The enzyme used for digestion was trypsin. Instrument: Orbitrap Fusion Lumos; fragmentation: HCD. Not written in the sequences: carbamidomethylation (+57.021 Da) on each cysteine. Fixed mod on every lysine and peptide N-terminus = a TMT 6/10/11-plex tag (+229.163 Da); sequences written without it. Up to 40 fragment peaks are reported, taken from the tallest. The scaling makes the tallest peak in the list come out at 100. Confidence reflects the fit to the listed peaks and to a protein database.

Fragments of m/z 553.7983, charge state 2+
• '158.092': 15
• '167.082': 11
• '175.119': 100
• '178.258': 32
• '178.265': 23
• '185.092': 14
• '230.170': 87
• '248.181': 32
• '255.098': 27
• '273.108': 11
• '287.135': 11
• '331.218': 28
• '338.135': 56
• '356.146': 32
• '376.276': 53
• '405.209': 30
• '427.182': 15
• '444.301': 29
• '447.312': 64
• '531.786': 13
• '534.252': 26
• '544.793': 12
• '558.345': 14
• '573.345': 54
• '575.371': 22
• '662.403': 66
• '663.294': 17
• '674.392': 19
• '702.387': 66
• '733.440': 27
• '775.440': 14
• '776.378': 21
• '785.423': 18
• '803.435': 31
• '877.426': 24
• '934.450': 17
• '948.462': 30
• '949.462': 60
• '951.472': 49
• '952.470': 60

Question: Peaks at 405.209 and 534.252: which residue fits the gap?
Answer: The peaks are 129.043 apart, matching glutamate (E) with residue mass 129.043.

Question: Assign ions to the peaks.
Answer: 175.119: y(1), 405.209: y(3), 534.252: y(4), 663.294: y(5), 776.378: y(6), 331.218: b(1), 444.301: b(2), 573.345: b(3), 702.387: b(4), 803.435: b(5), 158.092: y(1)-NH3, 287.135: y(2)-NH3, 785.423: b(5)-H2O, 674.392: a(4), 775.440: a(5), 544.793: prec-H2O++, 230.170: tag ion

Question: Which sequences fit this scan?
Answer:
1. TIEETER, probability 99%

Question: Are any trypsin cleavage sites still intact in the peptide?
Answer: No site was missed.

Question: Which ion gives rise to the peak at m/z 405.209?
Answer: The peak at m/z 405.209 is assigned to y(3), which represents the last 3 residues (TER), charge 1+.

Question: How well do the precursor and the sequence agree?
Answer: The calculated m/z is 553.7982, so the error is +0.2 ppm.

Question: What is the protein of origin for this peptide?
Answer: Phospholipid-transporting ATPase (H671_xg20635, A0A061HZG7), residues 868 to 874 (shared; other genes: 5).